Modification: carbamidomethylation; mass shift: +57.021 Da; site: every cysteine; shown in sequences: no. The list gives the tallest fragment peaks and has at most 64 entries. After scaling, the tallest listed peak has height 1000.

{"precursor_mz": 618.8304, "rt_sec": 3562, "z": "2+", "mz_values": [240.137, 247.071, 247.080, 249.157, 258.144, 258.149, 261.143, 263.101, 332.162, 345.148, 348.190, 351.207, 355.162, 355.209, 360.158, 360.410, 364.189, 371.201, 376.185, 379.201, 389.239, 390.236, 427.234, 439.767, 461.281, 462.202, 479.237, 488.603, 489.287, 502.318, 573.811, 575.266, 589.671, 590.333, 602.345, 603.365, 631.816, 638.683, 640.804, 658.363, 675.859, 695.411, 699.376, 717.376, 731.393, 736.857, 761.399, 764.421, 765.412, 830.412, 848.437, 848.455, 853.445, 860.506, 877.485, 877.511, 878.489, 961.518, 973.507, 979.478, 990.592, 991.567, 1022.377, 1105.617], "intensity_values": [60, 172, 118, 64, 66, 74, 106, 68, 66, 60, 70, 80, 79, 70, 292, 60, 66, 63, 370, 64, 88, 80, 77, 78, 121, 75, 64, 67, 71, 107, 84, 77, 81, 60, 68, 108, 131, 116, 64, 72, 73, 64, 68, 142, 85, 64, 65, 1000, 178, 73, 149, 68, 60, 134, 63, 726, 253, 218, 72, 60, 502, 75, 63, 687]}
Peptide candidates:
1. MDIIFDLIEK [0.99]
Chemical formula: C57H93N11O17S
Theoretical neutral mass: 1235.6472 Da
Precursor error: -0.7 ppm
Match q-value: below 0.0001
Organism: Chryseobacterium nematophagum
Order taken from the database: F5-D6, E9-K10
What each peak is: y3 = 389.24, y4 = 502.32, y6 = 764.42, y7 = 877.51, y8 = 990.59, y9 = 1105.62, b2 = 247.07, b3 = 360.16, b7 = 848.44, b8 = 961.52, y2-H2O = 258.14, b7-H2O = 830.41, a3 = 332.16, internal FD = 263.10, internal IFD = 376.19

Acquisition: Sample species: Chryseobacterium nematophagum. Conditions of this sample: material: culture supernatant (secreted proteins); time: overnight culture; extract: TCA precipitation. The protease here was trypsin. Mass spectrometer: timsTOF HT.